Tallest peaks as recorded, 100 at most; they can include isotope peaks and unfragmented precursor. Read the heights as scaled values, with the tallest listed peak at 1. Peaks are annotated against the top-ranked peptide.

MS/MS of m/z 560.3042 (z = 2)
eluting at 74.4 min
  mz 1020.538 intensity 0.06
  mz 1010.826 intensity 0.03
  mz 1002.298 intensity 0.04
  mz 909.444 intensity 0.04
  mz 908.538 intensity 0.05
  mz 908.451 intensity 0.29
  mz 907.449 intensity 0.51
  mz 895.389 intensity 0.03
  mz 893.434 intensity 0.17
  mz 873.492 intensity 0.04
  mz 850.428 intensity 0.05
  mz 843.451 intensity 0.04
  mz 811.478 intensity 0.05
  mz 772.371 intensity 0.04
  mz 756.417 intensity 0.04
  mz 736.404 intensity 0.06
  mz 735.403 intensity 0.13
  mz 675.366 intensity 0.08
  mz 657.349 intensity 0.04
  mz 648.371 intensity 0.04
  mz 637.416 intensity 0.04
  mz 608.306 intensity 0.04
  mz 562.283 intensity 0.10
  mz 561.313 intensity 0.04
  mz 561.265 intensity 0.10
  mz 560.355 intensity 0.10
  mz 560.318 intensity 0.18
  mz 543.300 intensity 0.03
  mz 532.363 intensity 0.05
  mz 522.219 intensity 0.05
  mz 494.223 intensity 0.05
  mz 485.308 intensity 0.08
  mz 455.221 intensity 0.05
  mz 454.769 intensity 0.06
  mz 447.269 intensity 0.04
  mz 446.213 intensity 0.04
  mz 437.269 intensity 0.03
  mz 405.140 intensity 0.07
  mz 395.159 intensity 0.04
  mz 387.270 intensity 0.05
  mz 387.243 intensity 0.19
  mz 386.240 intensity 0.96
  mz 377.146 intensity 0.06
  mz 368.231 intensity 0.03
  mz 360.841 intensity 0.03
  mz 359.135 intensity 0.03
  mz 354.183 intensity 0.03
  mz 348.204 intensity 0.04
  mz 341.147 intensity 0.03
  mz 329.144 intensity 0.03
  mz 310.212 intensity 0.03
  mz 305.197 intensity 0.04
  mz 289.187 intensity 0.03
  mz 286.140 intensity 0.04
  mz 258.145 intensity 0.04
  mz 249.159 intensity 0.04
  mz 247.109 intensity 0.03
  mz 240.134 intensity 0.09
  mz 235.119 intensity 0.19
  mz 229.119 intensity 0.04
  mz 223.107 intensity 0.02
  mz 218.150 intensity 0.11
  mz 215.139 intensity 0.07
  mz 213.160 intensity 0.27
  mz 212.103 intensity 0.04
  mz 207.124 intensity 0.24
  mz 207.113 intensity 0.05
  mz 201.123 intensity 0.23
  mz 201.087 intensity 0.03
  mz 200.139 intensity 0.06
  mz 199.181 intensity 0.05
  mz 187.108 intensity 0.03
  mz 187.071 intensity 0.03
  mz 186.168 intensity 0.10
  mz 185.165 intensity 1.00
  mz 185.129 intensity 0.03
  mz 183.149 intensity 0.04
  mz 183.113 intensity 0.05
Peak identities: 218.150 y2, 289.187 y3, 386.240 y4, 485.308 y5, 648.371 y6, 735.403 y7, 850.428 y8, 907.449 y9, 1020.538 y10, 213.160 b2, 200.139 y2-H2O, 201.123 y2-NH3, 368.231 y4-H2O, 185.165 a2, 240.134 internal-PAA, 286.140 internal-IGD, 186.168 a2 iso1, 387.243 y4 iso1, 736.404 y7 iso1, 908.451 y9 iso1
Putative IDs:
  VIGDSYVPAAK (99%)
Molecular formula: C51H82N12O16
Calculated mass: 1118.5972 Da
Precursor mass error: -3.0 ppm
Bonds covered: 9 of 10
From protein: Uncharacterized protein (CT0657, Q8KEN0)
Position in protein: 92-102
Taxon: Chlorobaculum tepidum
Order taken from the database: A10-K11

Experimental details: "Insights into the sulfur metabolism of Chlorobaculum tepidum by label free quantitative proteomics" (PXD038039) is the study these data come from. Organism(s): Chlorobaculum tepidum TLS. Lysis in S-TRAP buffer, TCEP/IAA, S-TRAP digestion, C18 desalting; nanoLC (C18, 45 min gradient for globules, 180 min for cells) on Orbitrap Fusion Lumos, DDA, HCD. Sample conditions: material: whole cell lysate; time: 40 hours post incubation. The protein sample was treated with trypsin for digestion. Fragmented by HCD.